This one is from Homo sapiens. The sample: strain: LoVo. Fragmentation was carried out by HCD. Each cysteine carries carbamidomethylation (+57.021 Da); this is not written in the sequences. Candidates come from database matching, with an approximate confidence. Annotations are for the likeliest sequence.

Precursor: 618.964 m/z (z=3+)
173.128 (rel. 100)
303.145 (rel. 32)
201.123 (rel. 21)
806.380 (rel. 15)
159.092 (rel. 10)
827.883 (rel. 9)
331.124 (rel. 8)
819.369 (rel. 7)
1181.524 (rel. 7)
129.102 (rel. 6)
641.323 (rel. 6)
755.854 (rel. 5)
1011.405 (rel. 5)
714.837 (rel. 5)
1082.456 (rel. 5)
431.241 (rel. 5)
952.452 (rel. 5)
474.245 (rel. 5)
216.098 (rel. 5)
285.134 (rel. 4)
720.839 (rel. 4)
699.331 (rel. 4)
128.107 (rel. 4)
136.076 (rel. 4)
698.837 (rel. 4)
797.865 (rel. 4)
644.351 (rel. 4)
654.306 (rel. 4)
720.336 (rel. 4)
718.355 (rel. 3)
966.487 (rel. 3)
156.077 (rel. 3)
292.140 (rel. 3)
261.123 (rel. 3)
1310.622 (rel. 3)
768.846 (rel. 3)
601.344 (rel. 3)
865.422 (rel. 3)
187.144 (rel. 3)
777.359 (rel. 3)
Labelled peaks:
ion	m/z
imm(W)	159.092
y2-H2O	285.134
y2	303.145
internal TND	331.124
y3	431.241
y5	601.344
y10++	641.323
y11++	698.837
y12++	755.854
y13-NH3++	797.865
y13++	806.380
Rank 1: (+43.01)-SLTNDWEDHLAVKHF, probability 99%
Modified residues: carbamylation on the N-terminus; Calculated mass: 1853.8697 Da; Cleavages seen: 7 of 14; Observed mass: 1853.870 Da; Order taken from the database: S1-L2, W6-L10, A11-V12, H14-F15